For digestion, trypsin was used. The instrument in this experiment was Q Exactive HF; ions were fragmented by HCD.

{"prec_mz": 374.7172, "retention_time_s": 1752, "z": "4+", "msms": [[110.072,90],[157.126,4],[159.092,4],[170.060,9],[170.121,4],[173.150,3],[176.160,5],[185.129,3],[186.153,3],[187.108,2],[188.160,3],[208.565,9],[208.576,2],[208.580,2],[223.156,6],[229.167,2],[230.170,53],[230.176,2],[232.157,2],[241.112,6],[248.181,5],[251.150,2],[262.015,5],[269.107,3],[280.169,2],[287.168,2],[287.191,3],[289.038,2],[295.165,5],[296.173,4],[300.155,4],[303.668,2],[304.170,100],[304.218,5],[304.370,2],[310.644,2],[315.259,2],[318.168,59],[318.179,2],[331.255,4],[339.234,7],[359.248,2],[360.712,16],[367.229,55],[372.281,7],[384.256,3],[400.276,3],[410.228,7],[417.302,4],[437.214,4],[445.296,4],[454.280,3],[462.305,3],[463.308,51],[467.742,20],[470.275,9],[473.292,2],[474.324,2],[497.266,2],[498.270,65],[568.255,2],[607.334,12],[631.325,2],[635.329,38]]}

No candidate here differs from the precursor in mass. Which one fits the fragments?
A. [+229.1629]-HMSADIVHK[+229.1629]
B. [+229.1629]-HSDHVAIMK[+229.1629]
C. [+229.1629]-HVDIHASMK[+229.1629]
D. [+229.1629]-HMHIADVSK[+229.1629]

D, that is, [+229.1629]-HMHIADVSK[+229.1629].

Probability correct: 99%
Ion assignments: 463.308 y2; 232.157 y2++; 367.229 b1; 498.270 b2; 635.329 b3; 318.168 b3++; 410.228 b5++; 467.742 b6++; 359.248 y1-NH3; 445.296 y2-H2O; 339.234 a1; 470.275 a2; 607.334 a3; 185.129 internal IA; 187.108 internal VS; 223.156 internal HI-CO; 241.112 internal MH-CO; 251.150 internal HI; 269.107 internal MH; 300.155 internal IAD; 437.214 internal HIAD; 110.072 imm. H; 230.170 intact tag